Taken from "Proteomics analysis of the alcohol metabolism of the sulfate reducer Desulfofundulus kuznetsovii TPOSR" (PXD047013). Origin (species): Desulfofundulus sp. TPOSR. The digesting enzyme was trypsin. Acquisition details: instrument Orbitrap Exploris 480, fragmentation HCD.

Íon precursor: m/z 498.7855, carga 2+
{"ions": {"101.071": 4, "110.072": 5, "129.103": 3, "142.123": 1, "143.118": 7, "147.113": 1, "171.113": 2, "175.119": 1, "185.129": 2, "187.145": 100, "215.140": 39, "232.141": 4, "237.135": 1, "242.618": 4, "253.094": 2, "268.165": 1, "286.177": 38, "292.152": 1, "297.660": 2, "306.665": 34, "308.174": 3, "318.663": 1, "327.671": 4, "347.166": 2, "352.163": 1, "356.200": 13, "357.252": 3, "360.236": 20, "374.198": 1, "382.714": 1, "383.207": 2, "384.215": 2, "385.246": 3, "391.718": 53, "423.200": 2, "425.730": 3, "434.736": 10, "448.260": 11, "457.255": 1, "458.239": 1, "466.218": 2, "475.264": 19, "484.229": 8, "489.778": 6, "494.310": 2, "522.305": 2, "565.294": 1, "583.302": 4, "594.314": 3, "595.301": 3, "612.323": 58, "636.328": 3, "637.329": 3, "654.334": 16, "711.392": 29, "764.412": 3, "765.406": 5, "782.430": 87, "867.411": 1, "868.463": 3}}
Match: TLAVHDGRK
Certainty: tentative, 50%
Lower-ranked matches: TIAVHDGRK [tentative, 50%]
The I/L forms fit the peaks equally well.
Precursor neutral mass: 995.556 Da
Labelled peaks, taking the likeliest candidate: imm H 110.072, y1-H2O 129.103, int AV-CO 143.118, y1 147.113, int AV 171.113, int LA 185.129, a2 187.145, b2 215.140, int VH 237.135, int HD 253.094, b3-H2O 268.165, b3 286.177, y5-H2O^2 297.660, y5^2 306.665, int AVH 308.174, int VHD 352.163, y6^2 356.200, a4 357.252, y3 360.236, y7-H2O^2 382.714, y7-NH3^2 383.207, b4 385.246, y7^2 391.718, int AVHD 423.200, b8^2 425.730, y8^2 448.260, y4-H2O 457.255, y4-NH3 458.239, int HDGR 466.218, y4 475.264, p-H2O^2 489.778, a5 494.310, b5 522.305, y5-H2O 594.314, y5-NH3 595.301, y5 612.323, b6 637.329, y6 711.392, y7-H2O 764.412, y7-NH3 765.406, y7 782.430